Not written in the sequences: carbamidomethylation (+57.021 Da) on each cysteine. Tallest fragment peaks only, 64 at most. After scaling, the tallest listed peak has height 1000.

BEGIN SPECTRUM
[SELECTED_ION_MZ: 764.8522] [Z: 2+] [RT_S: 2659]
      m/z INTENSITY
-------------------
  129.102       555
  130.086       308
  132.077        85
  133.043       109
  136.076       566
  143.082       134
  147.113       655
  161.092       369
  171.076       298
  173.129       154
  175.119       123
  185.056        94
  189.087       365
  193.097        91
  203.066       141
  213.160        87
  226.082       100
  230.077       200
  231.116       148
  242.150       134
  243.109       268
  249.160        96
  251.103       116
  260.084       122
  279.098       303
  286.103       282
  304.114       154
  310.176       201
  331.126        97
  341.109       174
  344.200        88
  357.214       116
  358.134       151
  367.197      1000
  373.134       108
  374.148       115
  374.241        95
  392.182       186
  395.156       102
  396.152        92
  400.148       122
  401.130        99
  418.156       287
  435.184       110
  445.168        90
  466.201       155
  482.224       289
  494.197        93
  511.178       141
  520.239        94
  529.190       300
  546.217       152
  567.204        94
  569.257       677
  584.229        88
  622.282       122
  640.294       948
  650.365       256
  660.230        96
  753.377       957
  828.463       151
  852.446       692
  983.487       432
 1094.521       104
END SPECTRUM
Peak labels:
147.113 y1 +K
310.176 y2 +Y
367.197 y3 +G
482.224 y4 +D
569.257 y5 +S
640.294 y6 +A
753.377 y7 +I
852.446 y8 +V
983.487 y9 +M
189.087 b2 +TS
304.114 b3 +D
418.156 b4 +N
546.217 b5 +Q
129.102 y1-H2O
130.086 y1-NH3
622.282 y6-H2O
1094.521 y10-NH3
171.076 b2-H2O
286.103 b3-H2O
400.148 b4-H2O
401.130 b4-NH3
529.190 b5-NH3
660.230 b6-NH3
161.092 a2
185.056 int(SD-H2O)
203.066 int(SD)
213.160 int(VI)
230.077 int(DN)
231.116 int(MV)
243.109 int(NQ)
331.126 int(ASDG)
344.200 int(MVI)
358.134 int(DNQ)
374.148 int(NQM)
445.168 int(SDNQ)
136.076 imm Y
Sequence: TSDNQMVIASDGYK - 0.99
Modifications: none
Monoisotopic mass: 1527.6875 Da
Precursor mass error: +1.5 ppm
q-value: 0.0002
Taxon: Treponema denticola
Precursor neutral mass: 1527.690 Da

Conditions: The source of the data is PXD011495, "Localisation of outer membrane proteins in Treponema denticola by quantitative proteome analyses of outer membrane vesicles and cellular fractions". Species of origin: Treponema denticola ATCC 35405. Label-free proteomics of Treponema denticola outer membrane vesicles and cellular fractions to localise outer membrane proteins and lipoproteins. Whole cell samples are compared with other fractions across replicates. Digestion protease: trypsin. The experiment used Q Exactive as its mass spectrometer.